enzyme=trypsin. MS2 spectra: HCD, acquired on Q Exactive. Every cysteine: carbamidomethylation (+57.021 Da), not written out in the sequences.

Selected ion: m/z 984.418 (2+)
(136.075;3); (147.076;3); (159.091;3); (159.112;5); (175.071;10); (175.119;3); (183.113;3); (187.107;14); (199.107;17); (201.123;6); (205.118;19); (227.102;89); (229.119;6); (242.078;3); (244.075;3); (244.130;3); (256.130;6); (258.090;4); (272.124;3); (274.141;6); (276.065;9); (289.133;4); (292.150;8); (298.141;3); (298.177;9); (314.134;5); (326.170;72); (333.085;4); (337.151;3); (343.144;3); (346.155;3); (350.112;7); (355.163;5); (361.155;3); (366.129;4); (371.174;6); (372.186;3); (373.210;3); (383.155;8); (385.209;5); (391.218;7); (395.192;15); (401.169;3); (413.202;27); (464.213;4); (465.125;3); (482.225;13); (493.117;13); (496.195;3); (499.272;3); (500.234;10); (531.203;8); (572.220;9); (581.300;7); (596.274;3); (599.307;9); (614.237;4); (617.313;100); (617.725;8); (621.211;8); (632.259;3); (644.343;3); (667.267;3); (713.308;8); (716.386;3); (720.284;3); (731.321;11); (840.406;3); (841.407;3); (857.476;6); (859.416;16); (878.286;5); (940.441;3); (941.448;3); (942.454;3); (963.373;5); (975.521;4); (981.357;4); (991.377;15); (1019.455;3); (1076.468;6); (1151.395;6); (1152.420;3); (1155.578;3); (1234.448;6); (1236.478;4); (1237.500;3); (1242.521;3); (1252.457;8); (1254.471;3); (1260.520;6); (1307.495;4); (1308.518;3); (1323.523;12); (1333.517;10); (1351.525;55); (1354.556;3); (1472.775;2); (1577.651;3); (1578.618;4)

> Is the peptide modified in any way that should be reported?
No.

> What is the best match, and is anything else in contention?
1. DCGCKPCICTVPEVSSV (prob. 0.99)

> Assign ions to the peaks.
187.107 [y(2)-H2O], 205.118 [y(2)], 274.141 [y(3)-H2O], 276.065 [b(2)], 292.150 [y(3)], 298.177 [internal-TVP], 326.170 [internal-VPE], 333.085 [b(3)], 343.144 [internal-CTV-H2O], 346.155 [internal-GCK], 361.155 [internal-CTV], 371.174 [internal-PCI], 373.210 [y(4)-H2O], 391.218 [y(4)], 413.202 [internal-PEVS], 465.125 [a(4)], 493.117 [b(4)], 496.195 [b(8)²⁺], 499.272 [internal-KPCI], 500.234 [internal-PEVSS], 531.203 [internal-PCIC], 599.307 [y(6)-H2O], 617.313 [y(6)], 617.725 [b(10)-H2O²⁺], 621.211 [b(5)], 667.267 [b(11)-H2O²⁺], 716.386 [y(7)], 731.321 [internal-PCICTV], 878.286 [b(7)], 991.377 [b(8)], 1234.448 [b(10)-H2O], 1252.457 [b(10)], 1323.523 [a(11)], 1333.517 [b(11)-H2O], 1351.525 [b(11)]

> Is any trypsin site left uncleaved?
None.

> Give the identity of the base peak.
m/z 617.313 is assigned as y(6), that is, the last 6 residues (PEVSSV), charge 1+.